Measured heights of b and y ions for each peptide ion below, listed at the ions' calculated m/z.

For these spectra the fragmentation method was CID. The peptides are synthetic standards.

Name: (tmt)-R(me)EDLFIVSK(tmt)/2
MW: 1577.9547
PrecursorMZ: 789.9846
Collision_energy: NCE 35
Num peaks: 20
376.276 15 y1
400.287 9 b1
452.758 1 b5^2
463.308 36 y2
509.300 2 b6^2
529.330 7 b2
558.834 2 b7^2
562.376 26 y3
602.350 1 b8^2
644.357 100 b3
675.460 18 y4
757.441 25 b4
822.529 13 y5
904.509 8 b5
935.613 97 y6
1017.593 15 b6
1050.640 14 y7
1116.661 20 b7
1179.682 12 y8
1203.693 8 b8

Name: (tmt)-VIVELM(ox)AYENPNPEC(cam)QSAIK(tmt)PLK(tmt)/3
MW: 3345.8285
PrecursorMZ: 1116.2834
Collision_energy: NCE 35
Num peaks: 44
329.239 5 b1
376.276 22 y1
442.323 10 b2
472.339 7 y4^2
489.360 5 y2
528.881 5 y5^2
541.391 10 b3
564.399 5 y6^2
586.413 39 y3
607.915 10 y7^2
670.434 20 b4
671.945 10 y8^2
751.960 15 y9^2
783.518 22 b5
816.481 2 y10^2
865.008 51 y11^2
922.029 7 y12^2
930.553 12 b6
943.670 17 y4
970.556 100 y13^2
1001.590 27 b7
1027.577 49 y14^2
1056.755 17 y5
1092.098 27 y15^2
1127.792 7 y6
1164.654 12 b8
1173.630 17 y16^2
1209.149 22 y17^2
1214.824 10 y7
1282.666 17 y18^2
1293.696 22 b9
1339.208 15 y19^2
1342.882 10 y8
1381.219 20 b20^2
1403.730 12 y20^2
1407.739 32 b10
1429.745 5 b21^2
1453.264 5 y21^2
1486.287 10 b22^2
1502.913 7 y9
1504.792 2 b11
1509.806 24 y22^2
1618.835 15 b12
1729.008 15 y11

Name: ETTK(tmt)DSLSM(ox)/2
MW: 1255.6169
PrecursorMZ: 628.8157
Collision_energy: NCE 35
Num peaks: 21
231.098 2 b2
253.085 74 y2
332.145 3 b3
345.205 4 b4^2
366.169 14 y3
402.719 3 b5^2
446.235 2 b6^2
453.201 10 y4
463.247 12 y6^2
502.777 5 b7^2
513.771 33 y7^2
546.293 14 b8^2
564.294 26 y8^2
568.228 19 y5
689.403 16 b4
804.430 15 b5
891.462 19 b6
925.486 7 y6
1004.546 100 b7
1026.534 4 y7
1091.578 42 b8